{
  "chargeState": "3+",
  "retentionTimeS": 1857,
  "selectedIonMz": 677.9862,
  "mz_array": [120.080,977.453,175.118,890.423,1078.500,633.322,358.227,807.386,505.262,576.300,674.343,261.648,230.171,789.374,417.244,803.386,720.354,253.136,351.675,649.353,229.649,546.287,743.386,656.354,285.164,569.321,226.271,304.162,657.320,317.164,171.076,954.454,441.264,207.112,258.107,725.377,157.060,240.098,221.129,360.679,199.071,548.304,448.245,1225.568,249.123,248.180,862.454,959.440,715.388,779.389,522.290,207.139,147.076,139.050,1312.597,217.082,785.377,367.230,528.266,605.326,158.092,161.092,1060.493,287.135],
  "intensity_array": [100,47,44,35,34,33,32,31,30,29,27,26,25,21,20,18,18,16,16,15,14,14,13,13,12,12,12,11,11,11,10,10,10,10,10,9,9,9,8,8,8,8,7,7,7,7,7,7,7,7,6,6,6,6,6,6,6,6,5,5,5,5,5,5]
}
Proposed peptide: [TMT6plex]-QM[Oxidation]QSSFTSSEQELER
P(correct): 99%
Modified residues: a TMT 6/10/11-plex tag on the N-terminus and oxidation on M2; Monoisotopic mass: 2030.9418 Da; Precursor error: -2.5 ppm; Share of listed intensity explained: 72%; Backbone bonds with an ion: 14 of 14; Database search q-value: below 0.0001; Protein match: Kinectin (KTN1, Q86UP2); Residues: 1177-1191; Species: Homo sapiens; Measured neutral mass: 2030.937 Da; Order not shown by the fragments: none
Matched peaks: 120.080 is Imm-F, 158.092 is y1-17, 175.118 is y1, 199.071 is SE-18 internal, 217.082 is SE internal, 221.129 is FT-28 internal, 230.171 is tag ion, 240.098 is EQ-18 internal, 249.123 is FT internal, 258.107 is EQ internal, 287.135 is y2-17, 304.162 is y2, 358.227 is b1, 417.244 is y3, 441.264 is b2-64, 505.262 is b2, 546.287 is y4, 569.321 is b3-64, 605.326 is a3, 633.322 is b3, 656.354 is b4-64, 657.320 is y5-17, 674.343 is y5, 720.354 is b4, 743.386 is b5-64, 779.389 is a5, 785.377 is y6-18, 789.374 is b5-18, 803.386 is y6, 807.386 is b5, 890.423 is y7, 954.454 is b6, 959.440 is y8-18, 977.453 is y8, 1060.493 is y9-18, 1078.500 is y9, 1225.568 is y10, 1312.597 is y11

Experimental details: Species sampled: Homo sapiens. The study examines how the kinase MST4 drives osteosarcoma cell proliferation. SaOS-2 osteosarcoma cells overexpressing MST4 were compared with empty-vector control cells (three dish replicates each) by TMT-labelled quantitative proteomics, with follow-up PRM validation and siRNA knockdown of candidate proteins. Conditions of this sample: strain: SaOS-2; material: osteosarcoma cells; tmt mix: MST4 overexpression and empty vector control, three replicates each. The digest was prepared with trypsin. Run on Orbitrap Fusion, fragmented with HCD.